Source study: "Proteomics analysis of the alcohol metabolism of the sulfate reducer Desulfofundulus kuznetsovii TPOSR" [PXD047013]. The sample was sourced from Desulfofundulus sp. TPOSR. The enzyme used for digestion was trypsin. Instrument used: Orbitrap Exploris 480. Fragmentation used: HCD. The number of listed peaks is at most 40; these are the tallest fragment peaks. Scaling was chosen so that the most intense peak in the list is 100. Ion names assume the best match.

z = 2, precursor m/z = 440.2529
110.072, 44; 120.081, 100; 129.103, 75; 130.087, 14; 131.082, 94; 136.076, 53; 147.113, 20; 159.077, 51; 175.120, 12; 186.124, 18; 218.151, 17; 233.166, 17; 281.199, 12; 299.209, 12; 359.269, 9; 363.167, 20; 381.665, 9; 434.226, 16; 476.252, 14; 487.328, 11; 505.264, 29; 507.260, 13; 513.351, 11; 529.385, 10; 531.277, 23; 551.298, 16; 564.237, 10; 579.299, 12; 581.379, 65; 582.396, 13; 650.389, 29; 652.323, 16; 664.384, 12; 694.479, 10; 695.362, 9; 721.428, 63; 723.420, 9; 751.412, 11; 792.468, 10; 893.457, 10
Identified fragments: y1+ at 147.11; y3+ at 359.27; y4+ at 487.33; y5+ at 650.39; y6+ at 721.43; y7+ at 792.47; b2+ at 159.08; y1-H2O+ at 129.10; y1-NH3+ at 130.09; a2+ at 131.08; internal-AYQ at 363.17; internal-AYQL at 476.25; imm Y at 136.08
Potential peptides:
#1 SAAYQLVK (prob. 0.99)
Formula: C40H66N10O12; Monoisotopic mass: 878.4862 Da; Error: +5.8 ppm; Matched intensity: 46%; Bonds covered: 6 of 7; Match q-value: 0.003; Observed mass: 878.491 Da